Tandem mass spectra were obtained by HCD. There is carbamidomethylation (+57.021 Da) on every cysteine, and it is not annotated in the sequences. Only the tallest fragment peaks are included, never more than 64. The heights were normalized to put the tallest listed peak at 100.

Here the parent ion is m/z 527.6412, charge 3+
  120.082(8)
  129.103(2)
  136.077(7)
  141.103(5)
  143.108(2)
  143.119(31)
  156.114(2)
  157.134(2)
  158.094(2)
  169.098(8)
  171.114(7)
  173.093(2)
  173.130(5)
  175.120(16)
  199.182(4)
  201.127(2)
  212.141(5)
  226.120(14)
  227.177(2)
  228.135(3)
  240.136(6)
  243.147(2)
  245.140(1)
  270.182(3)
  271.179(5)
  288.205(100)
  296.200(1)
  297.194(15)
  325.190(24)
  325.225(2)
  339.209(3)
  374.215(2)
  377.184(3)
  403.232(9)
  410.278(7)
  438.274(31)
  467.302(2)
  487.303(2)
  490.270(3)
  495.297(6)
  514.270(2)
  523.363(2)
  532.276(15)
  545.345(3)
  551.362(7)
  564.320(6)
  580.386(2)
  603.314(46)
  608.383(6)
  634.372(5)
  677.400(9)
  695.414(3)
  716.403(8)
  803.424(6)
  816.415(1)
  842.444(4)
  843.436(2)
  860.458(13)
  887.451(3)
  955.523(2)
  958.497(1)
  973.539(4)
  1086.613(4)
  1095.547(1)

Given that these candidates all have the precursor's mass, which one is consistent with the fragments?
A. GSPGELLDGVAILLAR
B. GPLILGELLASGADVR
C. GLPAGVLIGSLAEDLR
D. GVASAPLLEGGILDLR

Choice C, GLPAGVLIGSLAEDLR.

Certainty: 0.99
Assigned peaks: [(288.205, "y2"), (603.314, "y5"), (143.119, "a2"), (438.274, "internal PAGVL"), (325.190, "internal PAGV"), (175.120, "y1"), (532.276, "y4"), (226.120, "internal PAG"), (860.458, "y8"), (403.232, "y3"), (716.403, "y6"), (169.098, "internal PA"), (171.114, "b2"), (551.362, "internal PAGVLI"), (495.297, "b6"), (608.383, "b7"), (803.424, "y7"), (173.130, "internal SL-CO"), (271.179, "y2-NH3"), (141.103, "internal PA-CO"), (842.444, "y8-H2O"), (973.539, "y9"), (1086.613, "y10"), (199.182, "internal LI-CO"), (270.182, "internal GVL"), (228.135, "internal AGV"), (339.209, "b4"), (158.094, "y1-NH3"), (467.302, "a6"), (843.436, "y8-NH3"), (955.523, "y9-H2O"), (580.386, "a7"), (201.127, "internal SL"), (227.177, "internal LI"), (514.270, "y4-H2O")]